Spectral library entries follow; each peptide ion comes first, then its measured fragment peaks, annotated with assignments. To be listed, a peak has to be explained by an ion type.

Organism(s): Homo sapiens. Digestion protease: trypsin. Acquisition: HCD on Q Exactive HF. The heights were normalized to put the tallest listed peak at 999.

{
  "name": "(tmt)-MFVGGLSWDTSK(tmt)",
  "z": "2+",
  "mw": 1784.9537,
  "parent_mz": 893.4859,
  "peaks": [[120.0810, 69, "imm F"], [159.0918, 44, "imm W"], [228.1343, 19, "GGL internal"], [230.1703, 999, "intact tag"], [274.1185, 27, "SW internal"], [315.1663, 16, "GGLS internal"], [333.2157, 242, "a1"], [361.2105, 484, "b1"], [376.2758, 214, "y1"], [389.1462, 16, "SWD internal"], [463.3077, 118, "y2"], [480.2845, 167, "a2"], [508.2793, 450, "b2"], [564.3557, 317, "y3"], [579.3528, 90, "a3"], [607.3478, 152, "b3"], [661.3723, 15, "y4-H2O"], [664.3691, 102, "b4"], [679.3826, 115, "y4"], [693.3959, 26, "a5"], [721.3906, 200, "b5"], [806.4799, 81, "a6"], [834.4739, 100, "b6"], [865.4631, 77, "y5"], [903.4965, 33, "b7-H2O"], [921.5068, 88, "b7"], [952.4951, 115, "y6"], [1065.5785, 21, "y7"], [1122.6013, 29, "y8"], [1179.6208, 115, "y9"], [1222.6134, 76, "b9"], [1278.6890, 41, "y10"], [1425.7599, 32, "y11"]]
}
Confidence: secure, 99%

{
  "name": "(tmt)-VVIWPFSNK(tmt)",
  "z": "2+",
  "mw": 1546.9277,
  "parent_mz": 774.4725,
  "peaks": [[120.0811, 284, "imm F"], [159.0918, 131, "imm W"], [230.1704, 999, "intact tag"], [301.2437, 228, "a1"], [329.2386, 475, "b1"], [376.2758, 243, "y1"], [400.3125, 71, "a2"], [428.3073, 606, "b2"], [473.2918, 26, "y2-NH3"], [490.3186, 76, "y2"], [513.3966, 72, "a3"], [541.3914, 367, "b3"], [577.3511, 143, "y3"], [699.4774, 54, "a4"], [724.4193, 54, "y4"], [727.4695, 53, "b4"], [821.4721, 404, "y5"], [1007.5516, 84, "y6"], [1120.6394, 21, "y7"]]
}
Confidence: secure, 99%

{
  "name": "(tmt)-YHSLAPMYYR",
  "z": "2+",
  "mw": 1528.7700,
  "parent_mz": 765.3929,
  "peaks": [[110.0716, 452, "imm H"], [112.0872, 38, "imm R-NH3"], [136.0758, 299, "imm Y"], [158.0925, 104, "y1-NH3"], [175.1190, 290, "y1"], [201.1056, 102, "PM-CO internal"], [225.0983, 140, "HS internal"], [229.1006, 233, "PM internal"], [230.1703, 999, "intact tag"], [299.1392, 100, "YY-CO internal"], [321.1558, 79, "y2-NH3"], [327.1338, 34, "YY internal"], [338.1823, 92, "y2"], [365.2385, 232, "a1"], [392.1638, 140, "PMY internal"], [393.2335, 265, "b1"], [401.2264, 101, "b5^2+"], [409.2197, 58, "HSLA internal"], [449.7528, 34, "b6^2+"], [463.2007, 42, "APMY internal"], [484.2195, 63, "y3-NH3"], [501.2451, 45, "y3"], [502.2974, 84, "a2"], [530.2927, 159, "b2"], [589.3296, 57, "a3"], [599.3141, 59, "b3-H2O"], [617.3245, 232, "b3"], [702.4137, 46, "a4"], [712.3115, 75, "y5-NH3"], [712.3981, 65, "b4-H2O"], [729.3390, 129, "y5"], [730.4079, 147, "b4"], [800.3755, 74, "y6"], [801.4445, 184, "b5"], [913.4619, 56, "y7"], [914.4628, 57, "y7 13C"], [1000.4924, 123, "y8"], [1137.5515, 97, "y9"], [1138.5537, 118, "y9 13C"]]
}
Confidence: secure, 99%

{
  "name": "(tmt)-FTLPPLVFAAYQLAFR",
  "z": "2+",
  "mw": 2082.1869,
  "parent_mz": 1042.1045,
  "peaks": [[120.0810, 175, "imm F"], [136.0758, 79, "imm Y"], [175.1190, 135, "y1"], [183.1493, 159, "LP-CO internal"], [211.1441, 192, "LP internal"], [219.1129, 46, "FA internal"], [230.1703, 961, "intact tag"], [292.1290, 64, "YQ internal"], [305.1607, 48, "y2-NH3"], [308.1969, 180, "LPP internal"], [310.2123, 84, "PLV internal"], [349.2435, 288, "a1"], [377.2386, 669, "b1"], [407.2653, 229, "PPLV internal"], [450.2914, 301, "a2"], [460.2754, 208, "b2-H2O"], [478.2863, 999, "b2"], [554.3337, 82, "PPLVF internal"], [563.3756, 215, "a3"], [573.3599, 80, "b3-H2O"], [591.3705, 338, "b3"], [625.3718, 64, "PPLVFA internal"], [868.4669, 59, "y7"], [898.5587, 80, "b6"], [939.5028, 63, "y8"], [997.6266, 59, "b7"], [1086.5735, 125, "y9"], [1185.6437, 90, "y10"], [1298.7278, 46, "y11"], [1395.7776, 127, "y12"], [1396.7827, 130, "y12 13C"], [1492.8313, 340, "y13"], [1493.8339, 417, "y13 13C"]]
}
Confidence: secure, 99%

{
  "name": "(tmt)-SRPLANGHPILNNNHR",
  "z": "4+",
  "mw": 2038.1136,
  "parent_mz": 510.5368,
  "peaks": [[110.0716, 999, "imm H"], [112.0873, 32, "imm R-NH3"], [158.0926, 50, "y1-NH3"], [175.1190, 271, "y1"], [183.1493, 411, "PL-CO internal"], [185.1275, 28, "LA internal"], [211.1442, 62, "PL internal"], [230.1704, 205, "intact tag"], [237.1550, 38, "b2^2+"], [277.1687, 33, "b3-NH3^2+"], [295.1516, 32, "y2-NH3"], [312.1778, 57, "y2"], [354.8716, 26, "b8^3+"], [409.1945, 26, "y3-NH3"], [426.2211, 32, "y3"], [434.7639, 103, "b6^2+"], [456.2766, 104, "b2-NH3"], [463.2744, 340, "b7^2+"], [523.2374, 45, "y4-NH3"], [523.2912, 26, "b8-NH3^2+"], [531.8041, 454, "b8^2+"], [540.2640, 66, "y4"], [637.2800, 63, "y5-NH3"], [654.3064, 199, "y5"], [666.4132, 67, "b4-NH3"], [737.4498, 48, "b5-NH3"], [750.3634, 88, "y6-NH3"], [767.3904, 363, "y6"], [851.4938, 34, "b6-NH3"], [868.5194, 45, "b6"], [880.4756, 101, "y7"], [897.5454, 105, "a7"], [908.5169, 47, "b7-NH3"], [925.5419, 208, "b7"], [977.5261, 43, "y8"]]
}
Confidence: secure, 99%

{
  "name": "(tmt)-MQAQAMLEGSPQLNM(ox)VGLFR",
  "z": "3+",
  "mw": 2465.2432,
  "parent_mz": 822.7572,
  "peaks": [[120.0811, 117, "imm F"], [158.0925, 38, "y1-NH3"], [175.1191, 171, "y1"], [198.1238, 55, "PQ-CO internal"], [200.1030, 36, "QA internal"], [215.1391, 49, "LE-CO internal"], [226.1187, 290, "PQ internal"], [230.1705, 313, "intact tag"], [243.1340, 84, "LE internal"], [305.1609, 65, "y2-NH3"], [322.1873, 84, "y2"], [333.2156, 36, "a1"], [339.2028, 52, "PQL internal"], [361.2106, 139, "b1"], [435.2715, 30, "y3"], [453.2455, 37, "PQLN internal"], [461.2738, 41, "a2"], [489.2695, 320, "b2"], [492.2931, 185, "y4"], [532.3113, 53, "a3"], [560.3068, 303, "b3"], [591.3616, 104, "y5"], [660.3703, 108, "a4"], [674.3984, 83, "y6-CH4SO"], [688.3651, 627, "b4"], [731.4077, 108, "a5"], [759.4022, 999, "b5"], [788.4414, 211, "y7-CH4SO"], [852.4401, 43, "y7"], [862.4473, 72, "a6"], [890.4427, 539, "b6"], [901.5255, 205, "y8-CH4SO"], [965.5250, 53, "y8"], [1003.5255, 104, "b7"], [1029.5850, 62, "y9-CH4SO"], [1126.6370, 393, "y10-CH4SO"], [1132.5698, 68, "b8"], [1189.5912, 36, "b9"], [1190.6404, 46, "y10"], [1213.6703, 29, "y11-CH4SO"], [1270.6907, 99, "y12-CH4SO"], [1399.7350, 45, "y13-CH4SO"]]
}
Confidence: secure, 99%